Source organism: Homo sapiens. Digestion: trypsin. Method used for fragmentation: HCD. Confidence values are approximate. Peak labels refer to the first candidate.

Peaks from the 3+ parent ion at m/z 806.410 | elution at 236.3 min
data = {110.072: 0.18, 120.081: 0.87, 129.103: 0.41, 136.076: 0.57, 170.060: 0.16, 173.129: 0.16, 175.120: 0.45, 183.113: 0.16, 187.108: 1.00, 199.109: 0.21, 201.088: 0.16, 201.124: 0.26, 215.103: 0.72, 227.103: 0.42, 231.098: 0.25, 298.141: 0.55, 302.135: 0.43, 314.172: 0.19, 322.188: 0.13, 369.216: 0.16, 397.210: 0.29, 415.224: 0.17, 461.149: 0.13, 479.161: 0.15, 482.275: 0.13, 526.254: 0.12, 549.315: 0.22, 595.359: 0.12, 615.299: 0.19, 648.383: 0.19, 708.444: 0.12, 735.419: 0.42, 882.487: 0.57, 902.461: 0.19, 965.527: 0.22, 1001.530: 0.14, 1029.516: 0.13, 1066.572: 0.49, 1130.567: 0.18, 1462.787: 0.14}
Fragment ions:
175.12: y_1
322.19: y_2
549.32: y_4
648.38: y_5
735.42: y_6
882.49: y_7
1029.52: y_8
1130.57: y_9
215.10: b_2
314.17: b_3
415.22: b_4
615.30: b_6
965.53: y_8-64
1066.57: y_9-64
397.21: b_4-18
526.25: b_5-18
187.11: a_2
173.13: internal-VT-28
183.11: internal-VT-18
199.11: internal-PE-28
201.09: internal-EA
201.12: internal-VT
227.10: internal-PE
231.10: internal-TE
298.14: internal-PEA
302.14: internal-TEA
120.08: immonium F
136.08: immonium Y
Top hit: DVVTEAIYPEAVTM[+15.9949]FSVNLFR [0.99]
Molecular formula: C110H169N25O34S; Calculated mass: 2416.1984 Da; Source protein: Serine/threonine-protein phosphatase 2A 56 kDa regulatory subunit delta isoform (PPP2R5D, Q14738); Species: Homo sapiens